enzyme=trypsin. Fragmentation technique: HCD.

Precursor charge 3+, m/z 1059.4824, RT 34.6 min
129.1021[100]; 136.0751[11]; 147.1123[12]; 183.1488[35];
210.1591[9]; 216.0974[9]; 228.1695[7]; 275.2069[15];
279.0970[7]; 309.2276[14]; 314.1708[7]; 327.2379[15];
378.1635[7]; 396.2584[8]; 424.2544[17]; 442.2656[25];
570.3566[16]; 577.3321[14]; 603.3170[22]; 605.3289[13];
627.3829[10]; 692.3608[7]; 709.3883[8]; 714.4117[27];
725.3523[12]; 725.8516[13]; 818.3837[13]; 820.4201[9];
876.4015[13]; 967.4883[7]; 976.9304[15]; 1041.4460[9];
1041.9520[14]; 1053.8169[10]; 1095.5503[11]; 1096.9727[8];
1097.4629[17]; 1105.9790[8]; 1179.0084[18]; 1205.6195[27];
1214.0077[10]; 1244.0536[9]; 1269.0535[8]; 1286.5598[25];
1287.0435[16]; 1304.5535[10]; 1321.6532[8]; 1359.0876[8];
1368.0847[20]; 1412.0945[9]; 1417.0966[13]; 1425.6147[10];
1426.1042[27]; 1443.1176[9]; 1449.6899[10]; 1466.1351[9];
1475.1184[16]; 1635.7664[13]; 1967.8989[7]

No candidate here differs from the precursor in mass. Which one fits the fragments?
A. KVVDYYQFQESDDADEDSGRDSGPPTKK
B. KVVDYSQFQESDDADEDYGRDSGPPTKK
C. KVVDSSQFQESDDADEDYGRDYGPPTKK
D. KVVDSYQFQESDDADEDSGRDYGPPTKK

B, i.e. KVVDYSQFQESDDADEDYGRDSGPPTKK. The counts of b and y ions that match are 13 for A, 26 for B, 10 for C and 23 for D.

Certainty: 99%
Annotated peaks:
y1: 147.1123
y2: 275.2069
y5: 570.3566
y6: 627.3829
y7: 714.4117
y11: 1205.6195
y11++: 603.3170
y13: 1449.6899
y13++: 725.3523
y15: 1635.7664
y15++: 818.3837
y18++: 976.9304
y19++: 1041.4460
y21++: 1179.0084
y23++: 1286.5598
y24++: 1368.0847
y25++: 1425.6147
y26++: 1475.1184
b2: 228.1695
b3: 327.2379
b4: 442.2656
b5: 605.3289
b6: 692.3608
b7: 820.4201
b8: 967.4883
b9: 1095.5503
y1-H2O: 129.1021
y20-NH3++: 1096.9727
y24-H2O++: 1359.0876
y25-NH3++: 1417.0966
y26-H2O++: 1466.1351
b2-H2O: 210.1591
b3-H2O: 309.2276
b4-H2O: 424.2544
b26-NH3++: 1443.1176
a5: 577.3321
p-NH3+++: 1053.8169
int(SQ): 216.0974
int(DY): 279.0970
int(VVD): 314.1708
int(VDY): 378.1635
imm. Y: 136.0751
y13++ isotope: 725.8516
y19++ isotope: 1041.9520
y25++ isotope: 1426.1042